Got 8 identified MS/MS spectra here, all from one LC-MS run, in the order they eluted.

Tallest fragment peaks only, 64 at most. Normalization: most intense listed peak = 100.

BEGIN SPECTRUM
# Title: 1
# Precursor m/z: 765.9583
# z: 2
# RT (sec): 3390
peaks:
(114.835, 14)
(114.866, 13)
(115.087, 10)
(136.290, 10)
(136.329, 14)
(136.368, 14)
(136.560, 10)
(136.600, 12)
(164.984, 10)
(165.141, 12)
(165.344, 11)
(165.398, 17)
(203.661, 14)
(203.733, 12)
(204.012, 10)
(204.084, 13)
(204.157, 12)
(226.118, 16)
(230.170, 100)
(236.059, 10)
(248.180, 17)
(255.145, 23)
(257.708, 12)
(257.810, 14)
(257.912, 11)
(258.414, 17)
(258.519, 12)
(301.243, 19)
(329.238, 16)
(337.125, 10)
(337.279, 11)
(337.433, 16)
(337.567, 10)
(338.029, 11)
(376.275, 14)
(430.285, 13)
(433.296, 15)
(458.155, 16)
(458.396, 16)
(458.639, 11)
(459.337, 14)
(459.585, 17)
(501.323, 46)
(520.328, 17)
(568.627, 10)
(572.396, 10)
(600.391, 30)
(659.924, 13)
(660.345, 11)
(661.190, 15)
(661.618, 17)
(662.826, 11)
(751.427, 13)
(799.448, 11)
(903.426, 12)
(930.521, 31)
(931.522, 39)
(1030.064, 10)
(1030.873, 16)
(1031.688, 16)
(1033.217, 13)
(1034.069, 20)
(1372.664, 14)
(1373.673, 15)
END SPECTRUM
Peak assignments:
376.28 → y1 +K(+229.16)
930.52 → y6
329.24 → b1 +(+229.16)-V
430.29 → b2 +T
501.32 → b3 +A
600.39 → b4 +V
301.24 → a1
572.40 → a4
230.17 → intact tag
931.52 → y6 13C
Best candidate: (+229.16)-VTAVPSQNQK(+229.16) isolated at M+1
Confidence: 98%
Intensity explained: 31% | Bond coverage: 5 of 9 | Protein: Transmembrane protein 214 (Tmem214, Q8BM55) | Protein's organism: Mus musculus | Observed mass: 1529.902 Da (M+1 peak)

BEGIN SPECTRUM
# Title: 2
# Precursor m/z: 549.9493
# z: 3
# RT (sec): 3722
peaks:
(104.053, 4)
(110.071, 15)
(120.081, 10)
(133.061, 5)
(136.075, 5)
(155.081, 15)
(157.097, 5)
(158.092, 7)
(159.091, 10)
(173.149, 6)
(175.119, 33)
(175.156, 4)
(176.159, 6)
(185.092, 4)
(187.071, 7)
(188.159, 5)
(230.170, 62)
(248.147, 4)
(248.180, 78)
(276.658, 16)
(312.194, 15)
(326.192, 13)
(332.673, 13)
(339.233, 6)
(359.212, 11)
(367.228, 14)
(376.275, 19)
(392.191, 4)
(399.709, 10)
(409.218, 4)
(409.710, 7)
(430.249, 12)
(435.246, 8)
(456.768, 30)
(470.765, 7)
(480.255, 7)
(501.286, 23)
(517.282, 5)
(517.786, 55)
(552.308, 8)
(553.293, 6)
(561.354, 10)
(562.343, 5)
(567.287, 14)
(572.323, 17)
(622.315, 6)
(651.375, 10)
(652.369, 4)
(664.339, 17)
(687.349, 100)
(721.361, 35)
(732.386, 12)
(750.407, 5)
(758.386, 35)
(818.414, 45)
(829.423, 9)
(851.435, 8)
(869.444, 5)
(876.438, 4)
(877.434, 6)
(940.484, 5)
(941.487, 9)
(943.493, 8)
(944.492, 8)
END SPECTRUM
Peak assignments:
175.12 → y1 +R
409.22 → y3 +SF
480.26 → y4 +A
567.29 → y5 +S
664.34 → y6 +P
332.67 → y6 2+
721.36 → y7 +G
818.41 → y8 +P
409.71 → y8 2+
359.21 → b1 +(+229.16)-E
430.25 → b2 +A
501.29 → b3 +A
572.32 → b4 +A
687.35 → b5 +D
758.39 → b6 +A
829.42 → b7 +A
158.09 → y1-NH3
392.19 → y3-NH3
155.08 → internal PG
157.10 → internal PS-CO
185.09 → internal PS
187.07 → internal AD
120.08 → Imm-F
230.17 → intact tag
Best candidate: (+229.16)-EAAADAAPGPSASFR isolated at M+1
Confidence: 99%
Intensity explained: 52% | Bond coverage: 13 of 14 | Protein: General transcription factor 3C polypeptide 4 (Gtf3c4, Q8BMQ2) | Protein's organism: Mus musculus | Observed mass: 1646.826 Da (M+1 peak)

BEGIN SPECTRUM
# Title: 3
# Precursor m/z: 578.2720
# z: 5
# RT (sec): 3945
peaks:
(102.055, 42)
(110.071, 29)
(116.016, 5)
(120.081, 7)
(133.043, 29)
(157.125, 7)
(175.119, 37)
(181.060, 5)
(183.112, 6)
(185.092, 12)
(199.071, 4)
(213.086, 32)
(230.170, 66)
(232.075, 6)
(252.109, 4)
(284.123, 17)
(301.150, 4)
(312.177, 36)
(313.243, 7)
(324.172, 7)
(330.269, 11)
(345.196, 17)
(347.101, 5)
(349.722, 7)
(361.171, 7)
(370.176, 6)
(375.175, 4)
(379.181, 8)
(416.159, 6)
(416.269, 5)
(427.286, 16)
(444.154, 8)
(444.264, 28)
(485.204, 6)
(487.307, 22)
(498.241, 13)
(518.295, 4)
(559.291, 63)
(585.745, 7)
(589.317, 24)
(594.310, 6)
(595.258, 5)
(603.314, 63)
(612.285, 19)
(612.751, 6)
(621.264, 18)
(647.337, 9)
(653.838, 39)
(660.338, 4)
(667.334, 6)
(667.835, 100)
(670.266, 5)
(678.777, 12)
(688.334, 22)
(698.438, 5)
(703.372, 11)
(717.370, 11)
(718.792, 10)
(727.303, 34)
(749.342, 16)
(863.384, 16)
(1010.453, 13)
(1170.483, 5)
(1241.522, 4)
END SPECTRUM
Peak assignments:
175.12 → y1 +R
312.18 → y2 +H
498.24 → y4 +GE
612.29 → y5 +N
749.34 → y6 +H
375.18 → y6 2+
863.38 → y7 +N
1010.45 → y8 +F
1170.48 → y9 +C(+57.02)
585.75 → y9 2+
1241.52 → y10 +A
621.26 → y10 2+
678.78 → y11 2+ +D
727.30 → y12 2+ +P
485.20 → y12 3+
345.20 → b1 +(+229.16)-D
444.26 → b2 +V
559.29 → b3 +D
688.33 → b4 +E
603.31 → b6 2+ +C(+57.02)K(+229.16)
667.84 → b7 2+ +E
717.37 → b8 2+ +V
595.26 → y5-NH3
612.75 → y10-NH3 2+
670.27 → y11-NH3 2+
718.79 → y12-NH3 2+
594.31 → b6-H2O 2+
416.27 → a2
660.34 → a4
185.09 → internal PD-CO
213.09 → internal PD
232.08 → internal AC(+57.02)
252.11 → internal NH
284.12 → internal PDA
347.10 → internal DAC(+57.02)
444.15 → internal PDAC(+57.02)
487.31 → internal K(+229.16)E
518.30 → internal C(+57.02)K(+229.16)
647.34 → internal EC(+57.02)K(+229.16)
102.06 → Imm-E
110.07 → Imm-H
120.08 → Imm-F
133.04 → Imm-C(cam)
230.17 → intact tag
Best candidate: (+229.16)-DVDEC(+57.02)K(+229.16)EVPDAC(+57.02)FNHNGEHR isolated at M+1
Confidence: 99%
Intensity explained: 82% | Bond coverage: 17 of 19 | Protein: Thrombospondin-1 (Thbs1, P35441) | Protein's organism: Mus musculus | Observed mass: 2886.324 Da (M+1 peak)

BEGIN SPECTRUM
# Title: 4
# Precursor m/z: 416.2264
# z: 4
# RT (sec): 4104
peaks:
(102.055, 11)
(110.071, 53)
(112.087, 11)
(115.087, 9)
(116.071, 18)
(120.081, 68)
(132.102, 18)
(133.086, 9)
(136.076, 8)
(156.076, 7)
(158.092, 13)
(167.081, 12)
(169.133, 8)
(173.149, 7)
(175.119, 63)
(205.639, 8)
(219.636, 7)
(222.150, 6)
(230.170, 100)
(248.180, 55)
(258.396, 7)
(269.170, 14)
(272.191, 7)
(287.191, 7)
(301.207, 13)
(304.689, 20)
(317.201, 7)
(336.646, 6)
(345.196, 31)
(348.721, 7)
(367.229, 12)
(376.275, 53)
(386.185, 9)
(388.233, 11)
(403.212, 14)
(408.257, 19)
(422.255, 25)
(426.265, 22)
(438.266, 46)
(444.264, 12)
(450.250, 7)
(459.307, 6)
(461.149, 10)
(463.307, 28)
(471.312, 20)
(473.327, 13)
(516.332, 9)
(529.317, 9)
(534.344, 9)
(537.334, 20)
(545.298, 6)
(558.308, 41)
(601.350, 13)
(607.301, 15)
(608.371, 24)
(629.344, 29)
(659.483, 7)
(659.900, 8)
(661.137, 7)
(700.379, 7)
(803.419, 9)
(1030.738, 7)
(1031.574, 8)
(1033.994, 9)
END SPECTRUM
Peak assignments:
376.28 → y1 +K(+229.16)
463.31 → y2 +S
534.34 → y3 +A
301.21 → b1 +(+229.16)-A
438.27 → b2 +H
219.64 → b2 2+
537.33 → b3 +V
269.17 → b3 2+
608.37 → b4 +A
304.69 → b4 2+
516.33 → y3-H2O
110.07 → Imm-H
120.08 → Imm-F
230.17 → intact tag
Best candidate: (+229.16)-AHVAPC(+57.02)FDASK(+229.16) isolated at M+1
Confidence: 99%
Intensity explained: 40% | Bond coverage: 7 of 10 | Protein: Filamin-A (Flna, Q8BTM8) | Protein's organism: Mus musculus | Observed mass: 1660.876 Da (M+1 peak)

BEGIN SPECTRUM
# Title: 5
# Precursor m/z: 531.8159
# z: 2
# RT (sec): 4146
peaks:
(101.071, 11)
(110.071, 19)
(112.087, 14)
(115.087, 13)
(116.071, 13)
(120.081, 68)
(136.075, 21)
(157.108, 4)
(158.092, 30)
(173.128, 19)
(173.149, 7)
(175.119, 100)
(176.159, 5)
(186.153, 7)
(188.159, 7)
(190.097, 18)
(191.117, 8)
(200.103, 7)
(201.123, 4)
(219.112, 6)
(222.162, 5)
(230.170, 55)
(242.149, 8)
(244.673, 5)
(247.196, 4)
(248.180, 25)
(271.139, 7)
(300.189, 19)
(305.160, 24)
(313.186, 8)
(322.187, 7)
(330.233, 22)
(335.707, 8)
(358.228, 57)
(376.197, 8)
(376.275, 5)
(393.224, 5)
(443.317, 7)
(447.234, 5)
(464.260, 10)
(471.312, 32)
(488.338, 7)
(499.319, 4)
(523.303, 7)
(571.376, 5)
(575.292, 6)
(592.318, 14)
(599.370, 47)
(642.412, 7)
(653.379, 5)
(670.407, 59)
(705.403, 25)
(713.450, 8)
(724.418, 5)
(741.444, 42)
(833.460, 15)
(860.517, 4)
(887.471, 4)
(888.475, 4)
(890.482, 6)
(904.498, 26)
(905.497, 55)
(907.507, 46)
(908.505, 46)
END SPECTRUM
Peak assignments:
175.12 → y1 +R
322.19 → y2 +F
393.22 → y3 +A
464.26 → y4 +A
592.32 → y5 +Q
705.40 → y6 +I
358.23 → b1 +(+229.16)-Q
471.31 → b2 +I
599.37 → b3 +Q
670.41 → b4 +A
741.44 → b5 +A
157.11 → y1-H2O
158.09 → y1-NH3
305.16 → y2-NH3
376.20 → y3-NH3
447.23 → y4-NH3
575.29 → y5-NH3
653.38 → b4-NH3
724.42 → b5-NH3
330.23 → a1
443.32 → a2
571.38 → a3
642.41 → a4
713.45 → a5
523.30 → precursor-NH3 2+
191.12 → internal AF-CO
200.10 → internal QA
219.11 → internal AF
242.15 → internal IQ
271.14 → internal QAA
313.19 → internal IQA
101.07 → Imm-Q
112.09 → Imm-R-NH3
120.08 → Imm-F
230.17 → intact tag
Best candidate: (+229.16)-QIQAAFR
Confidence: 99%
Precursor mass error: -1.1 ppm | Intensity explained: 64% | Bond coverage: 6 of 6 | Protein: Small ribosomal subunit protein uS2 (Rpsa, P14206) | Protein's organism: Mus musculus | Observed mass: 1061.617 Da

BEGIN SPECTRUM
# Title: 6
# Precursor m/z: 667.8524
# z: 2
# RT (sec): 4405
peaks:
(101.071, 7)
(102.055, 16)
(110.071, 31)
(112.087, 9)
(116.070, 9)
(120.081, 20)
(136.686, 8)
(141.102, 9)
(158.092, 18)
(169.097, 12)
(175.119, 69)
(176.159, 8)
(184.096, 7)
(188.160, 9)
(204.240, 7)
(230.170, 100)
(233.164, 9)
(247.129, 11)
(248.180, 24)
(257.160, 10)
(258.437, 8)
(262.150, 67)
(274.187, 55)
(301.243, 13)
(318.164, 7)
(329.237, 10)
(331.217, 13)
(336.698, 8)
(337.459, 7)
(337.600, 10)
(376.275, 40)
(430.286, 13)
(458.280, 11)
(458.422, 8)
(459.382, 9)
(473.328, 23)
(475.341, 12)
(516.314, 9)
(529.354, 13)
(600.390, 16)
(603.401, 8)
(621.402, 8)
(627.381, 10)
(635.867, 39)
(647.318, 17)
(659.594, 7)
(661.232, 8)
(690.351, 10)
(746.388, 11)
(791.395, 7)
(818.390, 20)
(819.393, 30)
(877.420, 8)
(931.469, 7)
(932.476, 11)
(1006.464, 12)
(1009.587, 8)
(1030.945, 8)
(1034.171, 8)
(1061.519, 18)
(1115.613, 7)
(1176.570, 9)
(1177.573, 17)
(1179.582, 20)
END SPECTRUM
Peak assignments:
175.12 → y1 +R
274.19 → y2 +V
516.31 → y4 +IE
329.24 → b1 +(+229.16)-V
458.28 → b2 +E
818.39 → b5 +C(+57.02)AE
931.47 → b6 +I
158.09 → y1-NH3
257.16 → y2-NH3
301.24 → a1
430.29 → a2
102.06 → Imm-E
112.09 → Imm-R-NH3
230.17 → intact tag
819.39 → b5 13C
932.48 → b6 13C
Best candidate: (+229.16)-VEC(+57.02)AEIEVR isolated at M+1
Confidence: 99%
Intensity explained: 38% | Bond coverage: 6 of 8 | Observed mass: 1333.690 Da (M+1 peak)

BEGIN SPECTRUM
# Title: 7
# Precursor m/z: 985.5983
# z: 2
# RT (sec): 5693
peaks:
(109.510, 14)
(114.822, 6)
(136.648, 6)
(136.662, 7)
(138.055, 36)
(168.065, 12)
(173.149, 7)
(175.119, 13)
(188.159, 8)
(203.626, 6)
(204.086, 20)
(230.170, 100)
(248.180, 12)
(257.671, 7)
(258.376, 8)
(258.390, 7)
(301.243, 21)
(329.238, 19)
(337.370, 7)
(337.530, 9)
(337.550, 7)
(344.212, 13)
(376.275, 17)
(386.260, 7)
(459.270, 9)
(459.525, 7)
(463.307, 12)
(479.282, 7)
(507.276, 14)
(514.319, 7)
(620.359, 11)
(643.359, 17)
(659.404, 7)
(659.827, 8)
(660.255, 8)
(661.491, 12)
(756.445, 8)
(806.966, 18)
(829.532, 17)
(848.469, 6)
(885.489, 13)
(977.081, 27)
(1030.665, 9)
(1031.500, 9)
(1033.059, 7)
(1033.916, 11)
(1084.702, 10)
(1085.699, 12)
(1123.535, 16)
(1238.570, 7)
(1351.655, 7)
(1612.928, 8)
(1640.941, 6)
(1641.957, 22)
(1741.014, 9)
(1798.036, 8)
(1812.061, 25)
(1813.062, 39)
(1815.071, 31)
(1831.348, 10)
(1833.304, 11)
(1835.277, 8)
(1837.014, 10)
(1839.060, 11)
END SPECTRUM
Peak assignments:
376.28 → y1 +K(+229.16)
463.31 → y2 +S
829.53 → y6
1084.70 → y8 +VR
1640.94 → y13
329.24 → b1 +(+229.16)-V
386.26 → b2 +G
514.32 → b3 +Q
643.36 → b4 +E
756.45 → b5 +I
885.49 → b6 +E
301.24 → a1
230.17 → intact tag
1085.70 → y8 13C
1641.96 → y13 13C
Best candidate: (+229.16)-VGQEIEVRPGIVSK(+229.16) isolated at M+1
Confidence: 99%
Intensity explained: 33% | Bond coverage: 9 of 13 | Observed mass: 1969.182 Da (M+1 peak)

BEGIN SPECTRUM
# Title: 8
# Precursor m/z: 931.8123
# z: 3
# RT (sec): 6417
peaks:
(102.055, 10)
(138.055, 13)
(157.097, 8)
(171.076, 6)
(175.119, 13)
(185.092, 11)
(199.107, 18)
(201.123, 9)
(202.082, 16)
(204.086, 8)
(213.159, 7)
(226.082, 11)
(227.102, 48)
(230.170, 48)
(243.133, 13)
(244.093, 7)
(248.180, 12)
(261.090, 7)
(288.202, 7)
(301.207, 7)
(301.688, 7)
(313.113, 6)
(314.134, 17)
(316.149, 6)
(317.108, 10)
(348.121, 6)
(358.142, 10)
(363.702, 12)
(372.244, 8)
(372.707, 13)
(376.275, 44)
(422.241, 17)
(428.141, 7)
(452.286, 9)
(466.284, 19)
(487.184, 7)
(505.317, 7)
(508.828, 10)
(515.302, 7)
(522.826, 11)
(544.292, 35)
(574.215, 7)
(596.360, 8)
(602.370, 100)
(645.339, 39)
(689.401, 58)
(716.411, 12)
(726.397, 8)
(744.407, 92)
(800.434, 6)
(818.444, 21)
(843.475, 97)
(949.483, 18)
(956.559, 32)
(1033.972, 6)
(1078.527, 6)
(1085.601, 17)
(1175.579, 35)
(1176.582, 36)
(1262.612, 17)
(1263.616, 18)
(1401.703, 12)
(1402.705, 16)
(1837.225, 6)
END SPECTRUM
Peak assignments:
376.28 → y1 +K(+229.16)
505.32 → y2 +E
602.37 → y3 +P
301.69 → y3 2+
689.40 → y4 +S
818.44 → y5 +E
949.48 → y6 +M
1078.53 → y7 +E
301.21 → b1 +(+229.16)-A
372.24 → b2 +A
544.29 → b4 +GD
645.34 → b5 +T
744.41 → b6 +V
843.48 → b7 +V
956.56 → b8 +I
1085.60 → b9 +E
1401.70 → b12 +NSD
800.43 → y5-H2O
726.40 → b6-H2O
716.41 → a6
157.10 → internal SP-CO
185.09 → internal SP
199.11 → internal PE-CO
201.12 → internal TV
202.08 → internal NS
213.16 → internal VI
226.08 → internal EN-H2O
227.10 → internal PE
243.13 → internal IE
244.09 → internal EN
261.09 → internal EM
314.13 → internal ESP
316.15 → internal DTV
317.11 → internal NSD
348.12 → internal MES
102.06 → Imm-E
230.17 → intact tag
1402.71 → b12 13C
Best candidate: (+229.16)-AAGDTVVIENSDISP(+15.99)EMESPEK(+229.16) isolated at M+1
Confidence: 90%
Intensity explained: 74% | Bond coverage: 16 of 21 | Protein: Kinectin (Ktn1, Q61595) | Protein's organism: Mus musculus | Observed mass: 2792.415 Da (M+1 peak)

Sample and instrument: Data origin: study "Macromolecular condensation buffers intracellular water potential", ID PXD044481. The sample was obtained from Mus musculus. Recorded for this sample: material: primary lung fibroblasts; tmt channels: control, hypoosmotic, hyperosmotic, low temperature, high temperature (duplicates) mixed in one run. Enzyme: trypsin. The instrument was Q Exactive, and the fragmentation method was HCD.